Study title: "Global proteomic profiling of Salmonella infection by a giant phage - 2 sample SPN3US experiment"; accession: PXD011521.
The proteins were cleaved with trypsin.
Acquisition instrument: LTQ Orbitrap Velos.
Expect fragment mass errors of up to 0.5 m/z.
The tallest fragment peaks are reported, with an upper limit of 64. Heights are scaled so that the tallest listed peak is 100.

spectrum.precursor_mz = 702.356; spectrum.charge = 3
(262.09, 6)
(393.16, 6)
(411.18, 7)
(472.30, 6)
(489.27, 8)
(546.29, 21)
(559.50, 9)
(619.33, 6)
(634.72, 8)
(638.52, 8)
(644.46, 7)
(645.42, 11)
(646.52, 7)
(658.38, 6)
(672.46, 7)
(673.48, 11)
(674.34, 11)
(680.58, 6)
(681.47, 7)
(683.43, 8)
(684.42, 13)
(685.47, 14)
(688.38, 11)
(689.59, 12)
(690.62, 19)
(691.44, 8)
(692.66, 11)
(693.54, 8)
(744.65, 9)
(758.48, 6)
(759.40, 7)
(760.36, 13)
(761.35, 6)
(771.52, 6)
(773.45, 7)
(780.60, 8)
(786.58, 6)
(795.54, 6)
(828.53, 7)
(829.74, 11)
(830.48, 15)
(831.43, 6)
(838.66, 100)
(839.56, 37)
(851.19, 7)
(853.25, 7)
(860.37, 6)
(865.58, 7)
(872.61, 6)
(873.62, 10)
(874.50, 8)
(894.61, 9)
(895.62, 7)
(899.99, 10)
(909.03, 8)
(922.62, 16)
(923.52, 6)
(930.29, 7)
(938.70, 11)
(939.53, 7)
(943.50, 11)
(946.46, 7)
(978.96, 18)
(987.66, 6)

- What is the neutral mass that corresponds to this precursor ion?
  2104.046 Da = 3 × (m/z − 1.00728).

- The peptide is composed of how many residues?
  19 amino acid residues.

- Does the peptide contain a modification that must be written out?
  No reportable modification.

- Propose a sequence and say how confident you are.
  MTITQLAALTDWDVGNISR 0.99

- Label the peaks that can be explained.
  262.09 → y2
489.27 → y4
546.29 → y5
638.52 → y11^2+
645.42 → y6
673.48 → b12^2+
688.38 → b6
759.40 → b7
760.36 → y7
761.35 → y7 iso1
829.74 → y15^2+
830.48 → b8
831.43 → b8 iso1
922.62 → b17^2+
943.50 → b9
946.46 → y8
987.66 → y18^2+

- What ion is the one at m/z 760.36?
  m/z 760.36 = y7; the last 7 residues (DVGNISR), charge 1+.

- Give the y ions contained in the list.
  y2, y4, y5, y6, y7, y8, y11, y15 and y18.

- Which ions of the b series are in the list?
  b6, b7, b8, b9, b12 and b17.

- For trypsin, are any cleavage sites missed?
  None present.